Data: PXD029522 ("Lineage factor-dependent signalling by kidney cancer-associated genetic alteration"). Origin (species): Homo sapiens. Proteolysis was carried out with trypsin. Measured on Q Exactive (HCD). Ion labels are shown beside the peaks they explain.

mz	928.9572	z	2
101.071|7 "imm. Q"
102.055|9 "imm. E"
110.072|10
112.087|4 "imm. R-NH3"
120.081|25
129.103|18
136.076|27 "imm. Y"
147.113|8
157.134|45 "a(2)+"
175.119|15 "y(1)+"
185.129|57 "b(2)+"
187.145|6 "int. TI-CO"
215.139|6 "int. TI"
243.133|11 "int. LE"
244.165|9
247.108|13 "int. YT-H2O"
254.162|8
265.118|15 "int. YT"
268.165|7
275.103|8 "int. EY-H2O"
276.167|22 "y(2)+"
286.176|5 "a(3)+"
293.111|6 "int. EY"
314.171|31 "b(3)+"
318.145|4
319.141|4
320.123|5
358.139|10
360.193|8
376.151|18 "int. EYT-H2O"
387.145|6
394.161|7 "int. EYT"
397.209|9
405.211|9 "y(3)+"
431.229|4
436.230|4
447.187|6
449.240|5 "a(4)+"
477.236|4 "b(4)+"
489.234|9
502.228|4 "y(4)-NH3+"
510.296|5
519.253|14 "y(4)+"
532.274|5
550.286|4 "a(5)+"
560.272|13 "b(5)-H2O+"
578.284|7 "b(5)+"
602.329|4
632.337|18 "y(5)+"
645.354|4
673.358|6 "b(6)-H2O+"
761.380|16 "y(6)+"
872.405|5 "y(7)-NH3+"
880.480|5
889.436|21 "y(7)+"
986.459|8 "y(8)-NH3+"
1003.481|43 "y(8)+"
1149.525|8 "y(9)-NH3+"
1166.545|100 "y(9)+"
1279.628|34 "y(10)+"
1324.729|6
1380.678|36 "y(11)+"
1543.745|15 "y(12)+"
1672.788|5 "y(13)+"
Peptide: ALEYTIYNQELNETR (confidence 0.99)
Modified residues: none
Molecular formula: C81H125N21O29
Precursor error: +2.5 ppm
Bonds covered: 13 of 14
Source protein: Structural maintenance of chromosomes protein 3 (SMC3, Q9UQE7)
Organism: Homo sapiens
Residues the ladder does not order: A1-L2